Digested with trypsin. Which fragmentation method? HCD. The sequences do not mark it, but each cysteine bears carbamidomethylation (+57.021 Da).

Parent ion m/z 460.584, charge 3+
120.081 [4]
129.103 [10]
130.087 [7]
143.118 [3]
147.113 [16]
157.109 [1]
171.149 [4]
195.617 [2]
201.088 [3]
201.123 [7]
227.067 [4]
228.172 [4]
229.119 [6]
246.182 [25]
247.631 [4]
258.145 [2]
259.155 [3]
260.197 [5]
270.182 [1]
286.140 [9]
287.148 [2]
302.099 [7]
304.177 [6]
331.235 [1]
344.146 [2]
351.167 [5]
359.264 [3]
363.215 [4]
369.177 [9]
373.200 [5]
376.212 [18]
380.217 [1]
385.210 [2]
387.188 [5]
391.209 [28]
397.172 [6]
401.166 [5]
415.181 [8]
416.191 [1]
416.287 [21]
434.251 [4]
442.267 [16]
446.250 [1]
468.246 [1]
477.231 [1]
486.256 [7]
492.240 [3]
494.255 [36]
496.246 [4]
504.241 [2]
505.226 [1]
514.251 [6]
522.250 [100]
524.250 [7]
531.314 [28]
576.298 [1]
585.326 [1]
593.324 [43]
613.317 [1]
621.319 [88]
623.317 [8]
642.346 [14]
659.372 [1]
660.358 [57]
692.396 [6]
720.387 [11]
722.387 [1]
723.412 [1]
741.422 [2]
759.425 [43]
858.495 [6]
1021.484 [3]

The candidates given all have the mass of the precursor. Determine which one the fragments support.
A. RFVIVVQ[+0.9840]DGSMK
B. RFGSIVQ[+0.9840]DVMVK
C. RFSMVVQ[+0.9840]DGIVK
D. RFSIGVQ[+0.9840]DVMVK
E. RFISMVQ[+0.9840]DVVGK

Candidate C. The number of matched b and y ions is 2 for A, 3 for B, 15 for C, 4 for D and 3 for E.

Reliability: confident, 99%
Peak identities: [(120.08, "Imm-F"), (129.10, "y1-H2O"), (130.09, "y1-NH3"), (147.11, "y1"), (201.12, "internal VQ[+0.9840]-CO"), (228.17, "y2-H2O"), (229.12, "internal VQ[+0.9840]"), (246.18, "y2"), (270.18, "internal GIV"), (286.14, "internal DGI"), (287.15, "b2-NH3"), (302.10, "internal Q[+0.9840]DG"), (304.18, "b2"), (344.15, "internal VQ[+0.9840]D"), (359.26, "y3"), (363.22, "a3"), (373.20, "b3-H2O"), (380.22, "y7^2"), (385.21, "internal DGIV"), (391.21, "b3"), (401.17, "internal VQ[+0.9840]DG"), (415.18, "internal Q[+0.9840]DGI"), (416.29, "y4"), (494.26, "a4"), (504.24, "b4-H2O"), (505.23, "b4-NH3"), (522.25, "b4"), (531.31, "y5"), (593.32, "a5"), (621.32, "b5"), (642.35, "y6-H2O"), (660.36, "y6"), (692.40, "a6"), (720.39, "b6"), (741.42, "y7-H2O"), (759.43, "y7"), (858.50, "y8"), (1021.48, "b9")]